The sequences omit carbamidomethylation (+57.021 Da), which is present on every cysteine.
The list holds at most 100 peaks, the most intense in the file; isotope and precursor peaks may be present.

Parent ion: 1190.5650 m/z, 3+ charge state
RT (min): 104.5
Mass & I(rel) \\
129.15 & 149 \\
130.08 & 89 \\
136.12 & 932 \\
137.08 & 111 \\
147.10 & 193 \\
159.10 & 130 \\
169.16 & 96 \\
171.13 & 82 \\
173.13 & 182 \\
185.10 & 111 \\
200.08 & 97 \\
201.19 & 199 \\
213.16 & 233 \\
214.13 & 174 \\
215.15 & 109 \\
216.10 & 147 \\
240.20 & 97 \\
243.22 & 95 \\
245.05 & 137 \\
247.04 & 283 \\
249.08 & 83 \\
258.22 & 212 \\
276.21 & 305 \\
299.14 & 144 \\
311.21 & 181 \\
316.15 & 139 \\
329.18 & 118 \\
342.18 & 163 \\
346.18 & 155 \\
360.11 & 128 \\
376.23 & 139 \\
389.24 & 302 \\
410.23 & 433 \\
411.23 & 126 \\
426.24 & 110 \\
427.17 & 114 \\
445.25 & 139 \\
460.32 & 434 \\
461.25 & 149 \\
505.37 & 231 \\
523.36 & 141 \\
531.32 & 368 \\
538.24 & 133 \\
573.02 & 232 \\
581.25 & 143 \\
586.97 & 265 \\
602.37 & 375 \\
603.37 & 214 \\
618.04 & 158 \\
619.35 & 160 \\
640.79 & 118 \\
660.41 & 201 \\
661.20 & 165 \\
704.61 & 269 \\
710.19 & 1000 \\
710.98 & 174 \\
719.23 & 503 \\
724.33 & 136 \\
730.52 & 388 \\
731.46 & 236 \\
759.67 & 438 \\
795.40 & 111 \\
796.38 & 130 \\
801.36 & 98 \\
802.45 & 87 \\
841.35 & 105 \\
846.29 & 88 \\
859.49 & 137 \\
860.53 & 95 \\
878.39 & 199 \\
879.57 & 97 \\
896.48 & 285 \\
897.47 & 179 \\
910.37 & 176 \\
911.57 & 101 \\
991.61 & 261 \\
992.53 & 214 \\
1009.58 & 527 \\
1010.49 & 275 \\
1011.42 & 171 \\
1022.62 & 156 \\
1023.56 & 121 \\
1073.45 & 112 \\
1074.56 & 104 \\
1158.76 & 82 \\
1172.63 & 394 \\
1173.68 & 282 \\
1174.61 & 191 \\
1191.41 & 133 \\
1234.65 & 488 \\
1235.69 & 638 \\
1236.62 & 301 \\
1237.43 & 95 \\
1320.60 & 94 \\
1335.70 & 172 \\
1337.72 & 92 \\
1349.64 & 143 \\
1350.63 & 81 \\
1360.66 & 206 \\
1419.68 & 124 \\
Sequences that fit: {"VSGDLHDATLYYTVLGASLDEDPDYEGAAAALEK": "99%"}
Formula: C157H237N37O58
Monoisotopic mass: 3568.6733 Da
Mass error: -0.0 ppm
Matched intensity: 44%
Bonds covered: 18 of 33
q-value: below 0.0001
From protein: Ribosome-binding factor A (rbfA, A0QVM8)
Neutral mass: 3568.673 Da
Fragment annotation:
ion	m/z
y1-H2O+	129.15
Y immonium	136.12
y1+	147.10
a2+	159.10
b2-H2O+	169.16
a3+	216.10
y2-H2O+	258.22
y2+	276.21
y3+	389.24
y4+	460.32
y4+ 13C	461.25
b10++	505.37
y5+	531.32
b11++	586.97
y6+	602.37
y12++	618.04
b13++	719.23
b7+	724.33
y8+	730.52
y8+ 13C	731.46
b8+	795.40
y9+	859.49
y9+ 13C	860.53
b9+	896.48
b10+	1009.58
b10+ 13C	1010.49
y10+	1022.62
y10+ 13C	1023.56
b11+	1172.63
b11+ 13C	1173.68
y12+	1234.65
b12+	1335.70
y25++	1337.72
y13+	1349.64
y13+ 13C	1350.63

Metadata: Species sampled: Mycolicibacterium smegmatis. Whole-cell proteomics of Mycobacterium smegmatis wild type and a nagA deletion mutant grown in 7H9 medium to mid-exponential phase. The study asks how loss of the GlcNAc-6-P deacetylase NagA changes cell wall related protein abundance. The sample: material: whole cells; medium: Middlebrook 7H9; time: mid-exponential phase (OD600 0.8); genotype: wild type. The sample was digested using trypsin. The instrument was Orbitrap Fusion. Expect fragment mass errors of up to 0.5 m/z.